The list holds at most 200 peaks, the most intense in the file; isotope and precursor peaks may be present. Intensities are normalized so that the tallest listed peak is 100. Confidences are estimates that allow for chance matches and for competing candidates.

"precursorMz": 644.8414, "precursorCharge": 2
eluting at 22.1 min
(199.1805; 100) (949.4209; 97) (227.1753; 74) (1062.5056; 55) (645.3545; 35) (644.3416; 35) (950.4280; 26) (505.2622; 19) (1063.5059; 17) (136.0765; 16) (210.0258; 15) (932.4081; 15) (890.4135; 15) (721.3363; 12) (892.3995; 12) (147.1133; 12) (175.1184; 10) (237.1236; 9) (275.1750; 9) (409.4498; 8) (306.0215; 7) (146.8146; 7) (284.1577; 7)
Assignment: ILIGGNSETEQK
Match confidence: 0.99
Theoretical neutral mass: 1287.6670 Da
Intensity explained: 71%
Bond coverage: 7 of 11
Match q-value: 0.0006
Ion assignments:
- 147.11: y1
- 199.18: a2
- 227.18: b2
- 275.18: y2
- 505.26: y4
- 721.34: y6
- 892.40: y8
- 949.42: y9
- 950.43: y9+i
- 1062.51: y10
- 1063.51: y10+i

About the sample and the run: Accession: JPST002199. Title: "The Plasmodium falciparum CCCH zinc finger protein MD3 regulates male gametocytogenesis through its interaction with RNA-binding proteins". The sample: organism: Plasmodium falciparum. Digestion protease: trypsin. Fragmentation: HCD.